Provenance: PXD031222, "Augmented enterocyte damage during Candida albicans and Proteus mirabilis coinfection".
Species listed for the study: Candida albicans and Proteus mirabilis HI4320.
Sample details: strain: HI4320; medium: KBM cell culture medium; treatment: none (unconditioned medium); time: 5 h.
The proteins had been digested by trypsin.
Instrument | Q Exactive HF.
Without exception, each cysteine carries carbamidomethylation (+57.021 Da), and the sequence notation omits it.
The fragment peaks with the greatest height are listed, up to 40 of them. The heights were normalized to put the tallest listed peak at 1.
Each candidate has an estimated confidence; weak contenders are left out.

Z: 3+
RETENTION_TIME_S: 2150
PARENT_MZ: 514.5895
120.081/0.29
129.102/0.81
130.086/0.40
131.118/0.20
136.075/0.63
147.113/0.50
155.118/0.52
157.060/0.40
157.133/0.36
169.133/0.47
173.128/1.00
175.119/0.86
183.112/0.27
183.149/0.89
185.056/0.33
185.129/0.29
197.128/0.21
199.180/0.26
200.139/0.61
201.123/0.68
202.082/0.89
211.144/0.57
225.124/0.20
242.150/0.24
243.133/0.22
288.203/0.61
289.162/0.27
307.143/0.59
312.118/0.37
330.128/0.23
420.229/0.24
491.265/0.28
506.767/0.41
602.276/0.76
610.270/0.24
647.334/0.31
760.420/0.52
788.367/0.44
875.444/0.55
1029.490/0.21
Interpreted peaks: 202.082 -> b2, 129.102 -> y1-18, 307.143 -> y2, 147.113 -> y1, 130.086 -> y1-17, 185.056 -> b2-17, 491.265 -> y4, 420.229 -> y3, 1029.490 -> y8
What it could be:
- SNTPLLQCHALCK (99%)
Modified residues: only the fixed ones | Mass error: -1.5 ppm | Share of listed intensity explained: 23% | Cleavages seen: 6 of 12 | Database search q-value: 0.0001 | Source protein: Lipoprotein-releasing system ATP-binding protein LolD (lolD, B4EVF3) | Residues: 2-14 | Species: Proteus mirabilis | Measured neutral mass: 1540.747 Da | Residues the ladder does not order: S1-N2, T3-L5, L6-H9